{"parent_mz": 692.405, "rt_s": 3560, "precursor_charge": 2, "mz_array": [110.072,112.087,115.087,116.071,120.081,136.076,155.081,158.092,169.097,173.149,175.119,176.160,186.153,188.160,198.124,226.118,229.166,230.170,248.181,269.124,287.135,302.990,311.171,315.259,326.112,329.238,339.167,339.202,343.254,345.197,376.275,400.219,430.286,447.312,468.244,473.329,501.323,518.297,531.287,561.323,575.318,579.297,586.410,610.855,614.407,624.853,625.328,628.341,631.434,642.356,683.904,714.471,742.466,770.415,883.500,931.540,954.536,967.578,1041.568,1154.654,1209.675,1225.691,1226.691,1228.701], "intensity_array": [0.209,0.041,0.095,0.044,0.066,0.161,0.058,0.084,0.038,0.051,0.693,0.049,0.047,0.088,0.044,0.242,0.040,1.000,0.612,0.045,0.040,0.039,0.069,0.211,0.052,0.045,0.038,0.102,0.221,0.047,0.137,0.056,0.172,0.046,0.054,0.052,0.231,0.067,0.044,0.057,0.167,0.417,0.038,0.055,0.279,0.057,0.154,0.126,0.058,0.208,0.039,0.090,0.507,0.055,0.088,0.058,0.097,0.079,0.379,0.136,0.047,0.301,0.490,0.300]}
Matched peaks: 112.087 (immonium R-17); 158.092 (y1-17); 175.119 (y1); 230.170 (whole tag); 287.135 (y2-17); 315.259 (a1); 339.202 (internal LQP); 343.254 (b1); 400.219 (y3-17); 430.286 (b2); 468.244 (internal PQIE); 473.329 (a3); 501.323 (b3); 586.410 (a4); 614.407 (b4); 625.328 (y5-17); 642.356 (y5); 683.904 (prec-17^2); 714.471 (a5); 742.466 (b5); 770.415 (y6); 883.500 (y7); 954.536 (y8); 967.578 (b7); 1041.568 (y9)
Proposed peptide: [TMT6plex]-LSALQPQIER - 0.99
Mods: a TMT 6/10/11-plex tag on the N-terminus
Formula: C58[13C]4H107N16[15N]O18
Monoisotopic mass: 1382.8085 Da
Explained intensity: 51%
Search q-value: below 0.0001
Organism: Equus caballus
Measured neutral mass: 1382.795 Da

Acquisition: Sample from Equus caballus. The sample: strain: Warmblood; material: gluteus medius muscle; mixed groups: myofibrillar myopathy and control horses in one TMT10 set; extract: RIPA buffer protein extract, tryptic peptides. Enzyme used for proteolysis: trypsin. Spectrometer: Q Exactive HF.